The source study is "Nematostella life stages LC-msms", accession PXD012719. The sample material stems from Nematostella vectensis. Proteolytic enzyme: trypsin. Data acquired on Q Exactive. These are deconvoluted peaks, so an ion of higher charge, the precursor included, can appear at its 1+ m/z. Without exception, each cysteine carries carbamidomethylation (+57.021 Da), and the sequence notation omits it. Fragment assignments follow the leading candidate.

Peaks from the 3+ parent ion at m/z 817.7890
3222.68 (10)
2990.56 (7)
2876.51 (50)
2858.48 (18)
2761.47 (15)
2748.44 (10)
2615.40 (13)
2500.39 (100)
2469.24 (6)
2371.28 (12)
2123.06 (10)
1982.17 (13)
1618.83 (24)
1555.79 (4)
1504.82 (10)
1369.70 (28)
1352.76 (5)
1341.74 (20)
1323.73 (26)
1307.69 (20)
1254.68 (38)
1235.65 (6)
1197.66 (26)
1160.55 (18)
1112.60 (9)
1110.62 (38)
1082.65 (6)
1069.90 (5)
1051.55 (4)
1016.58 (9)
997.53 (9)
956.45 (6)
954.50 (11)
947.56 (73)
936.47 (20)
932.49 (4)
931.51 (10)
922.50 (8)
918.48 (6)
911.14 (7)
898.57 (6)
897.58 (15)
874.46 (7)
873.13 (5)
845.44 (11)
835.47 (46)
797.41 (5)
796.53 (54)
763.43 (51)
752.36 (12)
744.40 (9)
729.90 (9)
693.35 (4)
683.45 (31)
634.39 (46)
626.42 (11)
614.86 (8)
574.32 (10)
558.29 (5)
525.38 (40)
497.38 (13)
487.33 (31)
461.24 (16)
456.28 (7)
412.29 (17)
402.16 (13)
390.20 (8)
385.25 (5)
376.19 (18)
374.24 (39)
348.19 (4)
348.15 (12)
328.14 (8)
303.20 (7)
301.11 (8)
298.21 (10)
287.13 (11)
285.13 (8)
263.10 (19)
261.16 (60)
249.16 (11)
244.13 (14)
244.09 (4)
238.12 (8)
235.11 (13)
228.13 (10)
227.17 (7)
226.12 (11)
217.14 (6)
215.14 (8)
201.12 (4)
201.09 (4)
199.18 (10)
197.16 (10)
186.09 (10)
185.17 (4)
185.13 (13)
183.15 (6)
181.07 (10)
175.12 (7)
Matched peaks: 947.56 [y8], 261.16 [y2], 796.53 [b8], 763.43 [y6], 634.39 [y5], 525.38 [b5], 374.24 [y3], 1254.68 [y11], 1110.62 [y9], 683.45 [b7], 487.33 [y4], 1369.70 [y12], 1323.73 [b14-H2O], 1341.74 [b14], 412.29 [b4], 461.24 [internal LAEF], 897.58 [b9], 244.13 [y2-NH3], 402.16 [internal TGQD], 497.38 [a5], 185.13 [internal AL], 348.15 [internal AEF], 287.13 [internal TGQ], 626.42 [b6], 1504.82 [b15], 199.18 [internal LI-CO], 298.21 [internal ALI], 186.09 [internal GQ], 228.13 [internal LN], 1112.60 [y21^2], 744.40 [b15-NH3^2], 215.14 [internal IT], 301.11 [internal GQD], 390.20 [internal EFL], 227.17 [internal LI], 1082.65 [b11], 385.25 [internal LITG], 244.09 [internal QD], 348.19 [internal YLA], 201.09 [internal AE]
Suggested sequence: KVALITGITGQDGSYLAEFLLNK
How sure: 99%
Modifications: none
Formula: C112H183N27O34
Calculated mass: 2450.3421 Da
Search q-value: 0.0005
Organism: Nematostella vectensis
Precursor neutral mass: 2450.345 Da
Order not shown by the fragments: K1-V2, A3-L4, G10-Q11, G13-S14, L16-A17, N22-K23